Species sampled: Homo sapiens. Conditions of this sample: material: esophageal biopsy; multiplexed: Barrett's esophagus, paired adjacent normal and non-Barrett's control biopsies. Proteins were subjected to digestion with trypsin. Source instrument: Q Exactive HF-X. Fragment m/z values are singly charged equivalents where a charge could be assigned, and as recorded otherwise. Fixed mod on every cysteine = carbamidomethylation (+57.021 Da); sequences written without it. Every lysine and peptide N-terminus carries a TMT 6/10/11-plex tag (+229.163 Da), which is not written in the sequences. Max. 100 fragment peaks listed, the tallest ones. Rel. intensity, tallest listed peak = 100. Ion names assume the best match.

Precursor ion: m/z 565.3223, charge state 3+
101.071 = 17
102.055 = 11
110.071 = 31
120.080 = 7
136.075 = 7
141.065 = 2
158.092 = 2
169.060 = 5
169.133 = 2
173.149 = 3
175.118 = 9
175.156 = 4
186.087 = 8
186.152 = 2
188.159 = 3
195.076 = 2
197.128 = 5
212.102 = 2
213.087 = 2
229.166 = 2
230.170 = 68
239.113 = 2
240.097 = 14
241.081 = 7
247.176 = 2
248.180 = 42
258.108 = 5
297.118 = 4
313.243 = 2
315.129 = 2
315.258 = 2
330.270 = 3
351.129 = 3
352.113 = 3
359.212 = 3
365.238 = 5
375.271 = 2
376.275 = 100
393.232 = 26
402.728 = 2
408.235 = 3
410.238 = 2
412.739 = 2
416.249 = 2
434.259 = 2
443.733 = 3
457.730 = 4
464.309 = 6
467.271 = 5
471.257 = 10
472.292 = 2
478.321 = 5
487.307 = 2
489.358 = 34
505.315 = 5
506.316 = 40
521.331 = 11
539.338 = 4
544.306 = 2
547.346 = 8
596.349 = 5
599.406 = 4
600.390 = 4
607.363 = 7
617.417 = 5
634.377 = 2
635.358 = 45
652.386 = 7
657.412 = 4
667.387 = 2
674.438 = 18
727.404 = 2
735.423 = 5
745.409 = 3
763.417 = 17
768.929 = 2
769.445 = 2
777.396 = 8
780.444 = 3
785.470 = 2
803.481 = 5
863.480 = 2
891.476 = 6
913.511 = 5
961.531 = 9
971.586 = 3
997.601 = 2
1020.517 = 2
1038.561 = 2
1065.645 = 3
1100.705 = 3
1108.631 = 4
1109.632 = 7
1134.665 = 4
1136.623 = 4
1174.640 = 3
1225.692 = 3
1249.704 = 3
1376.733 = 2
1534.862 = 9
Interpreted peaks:
* 101.07 = Q immonium
* 102.06 = E immonium
* 136.08 = Y immonium
* 158.09 = int(GQ-CO)
* 186.09 = int(GQ)
* 230.17 = cleaved tag
* 240.10 = int(EQ-H2O)
* 258.11 = int(EQ)
* 297.12 = int(QEG-H2O)
* 315.13 = int(QEG)
* 365.24 = a1
* 376.28 = y1
* 393.23 = b1
* 478.32 = a2
* 489.36 = y2
* 506.32 = b2
* 599.41 = y3-H2O
* 600.39 = y3-NH3
* 607.36 = a3
* 617.42 = y3
* 635.36 = b3
* 657.41 = y4-NH3
* 674.44 = y4
* 735.42 = a4
* 745.41 = b4-H2O
* 763.42 = b4
* 785.47 = y5-H2O
* 803.48 = y5
* 863.48 = a5
* 891.48 = b5
* 1020.52 = b6
Assignment: YLEQQEGQLK [very strong, 99%]
Chemical formula: C70[13C]8H126N16[15N]2O23 | Calculated mass: 1692.9452 Da | Precursor mass error: -0.1 ppm | Explained intensity: 60% | Bonds covered: 9 of 9 | Precursor neutral mass: 1692.945 Da